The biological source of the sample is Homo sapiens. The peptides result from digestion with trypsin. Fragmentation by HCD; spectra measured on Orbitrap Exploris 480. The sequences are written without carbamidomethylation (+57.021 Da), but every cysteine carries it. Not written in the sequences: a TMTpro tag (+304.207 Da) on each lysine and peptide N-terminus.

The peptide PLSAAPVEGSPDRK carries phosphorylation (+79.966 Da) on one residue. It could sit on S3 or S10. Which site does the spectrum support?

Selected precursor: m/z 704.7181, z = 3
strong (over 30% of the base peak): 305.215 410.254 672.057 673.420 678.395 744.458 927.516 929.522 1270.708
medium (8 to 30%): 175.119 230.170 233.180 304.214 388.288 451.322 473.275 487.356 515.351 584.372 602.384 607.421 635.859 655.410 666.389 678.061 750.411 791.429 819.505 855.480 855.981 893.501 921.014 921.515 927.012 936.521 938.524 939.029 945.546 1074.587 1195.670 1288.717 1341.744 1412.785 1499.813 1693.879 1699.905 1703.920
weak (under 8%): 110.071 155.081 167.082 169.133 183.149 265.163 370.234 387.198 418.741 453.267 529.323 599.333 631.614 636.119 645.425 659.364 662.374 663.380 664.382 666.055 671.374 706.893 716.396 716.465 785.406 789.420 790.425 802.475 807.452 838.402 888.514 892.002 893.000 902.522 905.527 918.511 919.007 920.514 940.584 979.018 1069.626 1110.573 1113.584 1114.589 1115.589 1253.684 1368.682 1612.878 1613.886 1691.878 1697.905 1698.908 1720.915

It is S10, and not S3, that fits b3 at 602.384, b4 at 673.420 and b5 at 744.458. site: S10 | peptide: PLSAAPVEGS[+79.9663]PDRK.

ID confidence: 99%
Peak identities: y1 451.32 | y2 607.42 | y2++ 304.21 | y4 819.51 | y4++ 410.25 | y9 1368.68 | b2 515.35 | b3 602.38 | b4 673.42 | b5 744.46 | b7 940.58 | b8 1069.63 | y4-NH3 802.48 | y6-H3PO4 945.55 | y6-H3PO4++ 473.28 | y7-H3PO4 1074.59 | y9-H3PO4 1270.71 | y9-H3PO4++ 635.86 | y10-H3PO4 1341.74 | y10-H3PO4++ 671.37 | y11-H3PO4 1412.79 | y11-H3PO4++ 706.89 | y12-H3PO4 1499.81 | y12-H3PO4++ 750.41 | b3-H2O 584.37 | b4-H2O 655.41 | b10-H3PO4 1195.67 | a2 487.36 | a4 645.43 | a5 716.47 | prec-H3PO4+++ 672.06 | tag ion 305.22